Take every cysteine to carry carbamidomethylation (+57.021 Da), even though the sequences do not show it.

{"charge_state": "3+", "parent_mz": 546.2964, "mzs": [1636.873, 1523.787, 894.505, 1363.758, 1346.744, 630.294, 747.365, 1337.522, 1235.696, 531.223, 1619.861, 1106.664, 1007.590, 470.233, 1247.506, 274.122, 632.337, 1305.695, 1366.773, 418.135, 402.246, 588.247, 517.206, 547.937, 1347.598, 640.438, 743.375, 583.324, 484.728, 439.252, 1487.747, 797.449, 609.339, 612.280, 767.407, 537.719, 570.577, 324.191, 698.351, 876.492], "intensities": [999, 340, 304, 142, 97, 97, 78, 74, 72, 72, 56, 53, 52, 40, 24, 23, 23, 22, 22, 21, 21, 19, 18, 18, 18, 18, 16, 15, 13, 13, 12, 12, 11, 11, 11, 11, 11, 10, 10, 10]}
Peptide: ICQEVLPK[hydroxyisobutyryl]IHEGK
How sure: 0.90
Runners-up: none
PTMs: hydroxyisobutyrylation on K8
Chemical formula: C72H121N19O22S
Error: +1.2 ppm
Explained intensity: 83%
Cleavages seen: 9 of 12
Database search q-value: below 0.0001
Protein: Protein NipSnap homolog 2 (Nipsnap2, O55126)
Protein positions: 87-99
Order not fixed by the main ion series: H10-K13
Annotation: 274.122 b2 | 439.252 internal EVLP | 470.233 y4 | 517.206 internal CQEV | 531.223 b4 | 583.324 y5 | 612.280 b5-H2O | 630.294 b5 | 743.375 b6 | 797.449 y6 | 876.492 y7-H2O | 894.505 y7 | 1007.590 y8 | 1106.664 y9 | 1235.696 y10 | 1346.744 y11-NH3 | 1363.758 y11 | 1523.787 y12 | 1636.873 precursor

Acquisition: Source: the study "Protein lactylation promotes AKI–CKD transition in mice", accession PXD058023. The biological source of the sample is Mus musculus. Experimental condition: material: kidney. Proteins were digested with trypsin. The mass spectrometer used for acquisition was timsTOF Pro. Charge deconvolution was applied to those fragments whose charge was readable.